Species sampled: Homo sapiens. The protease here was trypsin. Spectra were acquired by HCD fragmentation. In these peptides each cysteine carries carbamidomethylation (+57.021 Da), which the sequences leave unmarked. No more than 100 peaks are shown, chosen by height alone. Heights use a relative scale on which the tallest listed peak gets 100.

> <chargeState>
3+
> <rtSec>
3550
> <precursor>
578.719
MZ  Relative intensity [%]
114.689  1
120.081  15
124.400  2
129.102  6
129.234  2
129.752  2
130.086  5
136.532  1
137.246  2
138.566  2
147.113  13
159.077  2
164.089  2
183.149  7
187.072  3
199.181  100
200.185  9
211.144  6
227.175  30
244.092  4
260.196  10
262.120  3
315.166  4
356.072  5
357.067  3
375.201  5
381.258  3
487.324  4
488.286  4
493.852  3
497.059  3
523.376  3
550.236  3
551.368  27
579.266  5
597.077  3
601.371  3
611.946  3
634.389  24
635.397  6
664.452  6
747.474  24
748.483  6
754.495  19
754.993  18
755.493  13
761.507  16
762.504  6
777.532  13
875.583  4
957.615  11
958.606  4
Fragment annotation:
- 147.113: y1+ +K
- 260.196: y2+ +I
- 487.324: y4+ +NL
- 634.389: y5+ +F
- 747.474: y6+ +L
- 957.615: y8+ +PL
- 754.495: y13++
- 227.175: b2+ +LL
- 664.452: b6+
- 777.532: b7+ +L
- 129.102: y1-H2O+
- 130.086: y1-NH3+
- 199.181: a2+
- 183.149: LP-CO internal
- 211.144: LP internal
- 262.120: FN internal
- 375.201: LFN internal
- 488.286: LLFN internal
- 551.368: PLRAL internal
- 120.081: immonium F
- 200.185: a2+ iso1
- 635.397: y5+ iso1
- 748.483: y6+ iso1
- 754.993: y13++ iso1
- 755.493: y13++ iso2
Peptide call: LLPLRALPLLFNLIK
Certainty: 99%
Other contenders: -
Mods: none | Elemental formula: C86H148N20O17 | Calculated monoisotopic mass: 1733.1331 Da | Explained intensity: 80% | Backbone bonds with an ion: 8 of 14 | From protein: NLR family member X1 (NLRX1, Q86UT6) | Protein positions: 543-557 | Observed mass: 1733.135 Da | Order not shown by the fragments: P3-A6, P8-L9, N12-L13